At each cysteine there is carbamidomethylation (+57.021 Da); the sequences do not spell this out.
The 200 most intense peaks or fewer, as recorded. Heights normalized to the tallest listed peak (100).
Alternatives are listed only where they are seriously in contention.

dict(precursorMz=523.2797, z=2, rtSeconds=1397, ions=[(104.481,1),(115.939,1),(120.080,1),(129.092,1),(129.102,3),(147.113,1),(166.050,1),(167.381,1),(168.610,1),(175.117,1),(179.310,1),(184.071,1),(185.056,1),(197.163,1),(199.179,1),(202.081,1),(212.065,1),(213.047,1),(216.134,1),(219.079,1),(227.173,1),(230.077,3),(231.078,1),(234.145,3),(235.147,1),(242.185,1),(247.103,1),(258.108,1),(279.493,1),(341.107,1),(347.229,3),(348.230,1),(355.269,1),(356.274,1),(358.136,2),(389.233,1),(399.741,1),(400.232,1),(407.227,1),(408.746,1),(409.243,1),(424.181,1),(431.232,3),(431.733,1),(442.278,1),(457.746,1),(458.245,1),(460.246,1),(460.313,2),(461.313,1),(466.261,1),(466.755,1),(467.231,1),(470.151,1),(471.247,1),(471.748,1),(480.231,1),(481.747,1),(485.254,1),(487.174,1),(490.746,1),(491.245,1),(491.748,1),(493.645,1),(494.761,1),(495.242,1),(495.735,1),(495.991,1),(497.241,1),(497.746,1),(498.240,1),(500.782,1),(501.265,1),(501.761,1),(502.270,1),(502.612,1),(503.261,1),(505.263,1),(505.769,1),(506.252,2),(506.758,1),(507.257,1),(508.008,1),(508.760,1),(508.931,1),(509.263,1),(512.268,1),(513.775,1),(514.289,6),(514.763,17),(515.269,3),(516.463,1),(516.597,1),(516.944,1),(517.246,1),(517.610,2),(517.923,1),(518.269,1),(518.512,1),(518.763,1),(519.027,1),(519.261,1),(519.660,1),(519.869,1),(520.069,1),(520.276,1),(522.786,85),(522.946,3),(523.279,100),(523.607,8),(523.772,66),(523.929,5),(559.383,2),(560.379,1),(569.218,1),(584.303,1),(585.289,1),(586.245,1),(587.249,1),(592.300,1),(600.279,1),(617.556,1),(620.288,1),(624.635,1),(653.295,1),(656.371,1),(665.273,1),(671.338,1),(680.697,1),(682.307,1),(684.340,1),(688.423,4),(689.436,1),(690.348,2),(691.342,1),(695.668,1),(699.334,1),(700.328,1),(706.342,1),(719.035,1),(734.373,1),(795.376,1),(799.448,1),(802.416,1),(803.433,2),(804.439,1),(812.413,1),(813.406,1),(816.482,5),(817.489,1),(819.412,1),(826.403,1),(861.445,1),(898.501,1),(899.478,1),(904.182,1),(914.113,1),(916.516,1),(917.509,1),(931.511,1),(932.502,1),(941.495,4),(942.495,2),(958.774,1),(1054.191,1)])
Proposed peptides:
#1 NDQEVIISK | 99%
Mods: none | Monoisotopic mass: 1044.5451 Da | Precursor mass error: -0.3 ppm | Intensity explained: 42%
Assignments:
- parent^2, 523.279
- parent-17^2, 514.763
- y7, 816.482
- y6, 688.423
- b2, 230.077
- y1-18, 129.102
- y2, 234.145
- parent-17^2+i, 515.269
- y3, 347.229
- y4, 460.313
- y5, 559.383
- b3, 358.136
- y8^2, 466.261
- y1, 147.113
- b6, 699.334
- b5, 586.245
- b4, 487.174
- y7+i, 817.489
- y7^2, 408.746
- a2, 202.081
- y8, 931.511
- y7-18^2, 399.741
- b7, 812.413
- y7-17, 799.448
- b5-17, 569.218
- y4+i, 461.313
- y8-17^2, 457.746
- b4-17, 470.151
- b6-17, 682.307
- II internal, 227.173
- y3+i, 348.230
- b3-17, 341.107
- b5+i, 587.249
- II-28 internal, 199.179
- y2+i, 235.147
- y7-17^2, 400.232
- y8-17^2+i, 458.245
- b2-18, 212.065
- a6, 671.338
- b2+i, 231.078
- QE internal, 258.108
- y2-18, 216.134

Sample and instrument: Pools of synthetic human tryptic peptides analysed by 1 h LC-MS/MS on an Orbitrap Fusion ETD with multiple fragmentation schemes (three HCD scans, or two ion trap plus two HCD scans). Sample conditions: run type: standard. Peptides were fragmented with HCD. Material: synthetic peptides.